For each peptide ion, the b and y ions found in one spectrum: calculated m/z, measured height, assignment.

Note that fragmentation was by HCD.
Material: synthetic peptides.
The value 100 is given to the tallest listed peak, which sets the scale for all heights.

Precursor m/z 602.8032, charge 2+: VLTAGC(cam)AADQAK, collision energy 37
1. mass=147.11;height=74 (y1+)
2. mass=213.16;height=100 (b2+)
3. mass=218.15;height=30 (y2+)
4. mass=314.21;height=17 (b3+)
5. mass=346.21;height=30 (y3+)
6. mass=461.24;height=27 (y4+)
7. mass=532.27;height=37 (y5+)
8. mass=603.31;height=76 (y6+)
9. mass=763.34;height=24 (y7+)
10. mass=820.36;height=93 (y8+)
11. mass=891.40;height=36 (y9+)
12. mass=992.45;height=74 (y10+)

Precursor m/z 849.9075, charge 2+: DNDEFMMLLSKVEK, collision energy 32
1. mass=147.11;height=29 (y1+)
2. mass=230.08;height=57 (b2+)
3. mass=276.16;height=28 (y2+)
4. mass=345.10;height=81 (b3+)
5. mass=375.22;height=24 (y3+)
6. mass=474.15;height=59 (b4+)
7. mass=503.32;height=24 (y4+)
8. mass=590.35;height=74 (y5+)
9. mass=613.34;height=9 (y10++)
10. mass=621.22;height=33 (b5+)
11. mass=677.86;height=11 (y11++)
12. mass=703.43;height=64 (y6+)
13. mass=735.37;height=9 (y12++)
14. mass=752.26;height=16 (b6+)
15. mass=792.39;height=12 (y13++)
16. mass=816.52;height=74 (y7+)
17. mass=883.30;height=13 (b7+)
18. mass=947.56;height=97 (y8+)
19. mass=996.38;height=9 (b8+)
20. mass=1078.60;height=100 (y9+)
21. mass=1109.46;height=3 (b9+)
22. mass=1225.67;height=57 (y10+)
23. mass=1354.71;height=15 (y11+)
24. mass=1423.66;height=8 (b12+)
25. mass=1469.74;height=9 (y12+)

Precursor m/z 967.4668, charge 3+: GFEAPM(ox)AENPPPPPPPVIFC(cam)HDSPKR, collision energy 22
1. mass=175.12;height=3 (y1+)
2. mass=205.10;height=5 (b2+)
3. mass=334.14;height=6 (b3+)
4. mass=405.18;height=4 (b4+)
5. mass=487.30;height=4 (y4+)
6. mass=502.23;height=1 (b5+)
7. mass=523.75;height=1 (y8++)
8. mass=580.29;height=2 (y9++)
9. mass=649.27;height=3 (b6+)
10. mass=720.30;height=5 (b7+)
11. mass=726.87;height=4 (y12++)
12. mass=739.38;height=1 (y6+)
13. mass=775.40;height=12 (y13++)
14. mass=823.93;height=14 (y14++)
15. mass=849.34;height=12 (b8+)
16. mass=872.45;height=30 (y15++)
17. mass=899.42;height=5 (y7+)
18. mass=920.98;height=36 (y16++)
19. mass=963.39;height=29 (b9+)
20. mass=969.51;height=100 (y17++)
21. mass=1026.53;height=15 (y18++)
22. mass=1046.48;height=3 (y8+)
23. mass=1060.44;height=5 (b10+)
24. mass=1091.05;height=4 (y19++)
25. mass=1126.57;height=4 (y20++)
26. mass=1157.49;height=3 (b11+)
27. mass=1200.09;height=2 (y21++)
28. mass=1248.61;height=9 (y22++)
29. mass=1254.55;height=2 (b12+)
30. mass=1355.69;height=2 (y11+)
31. mass=1363.64;height=1 (b25++)
32. mass=1452.74;height=3 (y12+)

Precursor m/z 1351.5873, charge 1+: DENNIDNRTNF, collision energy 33
1. mass=245.08;height=2 (b2+)
2. mass=280.13;height=1 (y2+)
3. mass=359.12;height=2 (b3+)
4. mass=381.18;height=1 (y3+)
5. mass=473.16;height=10 (b4+)
6. mass=537.28;height=5 (y4+)
7. mass=586.25;height=6 (b5+)
8. mass=651.32;height=100 (y5+)
9. mass=701.27;height=1 (b6+)
10. mass=766.35;height=5 (y6+)
11. mass=815.32;height=1 (b7+)
12. mass=879.43;height=3 (y7+)
13. mass=971.42;height=6 (b8+)
14. mass=993.47;height=2 (y8+)
15. mass=1072.47;height=2 (b9+)
16. mass=1107.52;height=11 (y9+)
17. mass=1186.51;height=4 (b10+)
18. mass=1236.56;height=22 (y10+)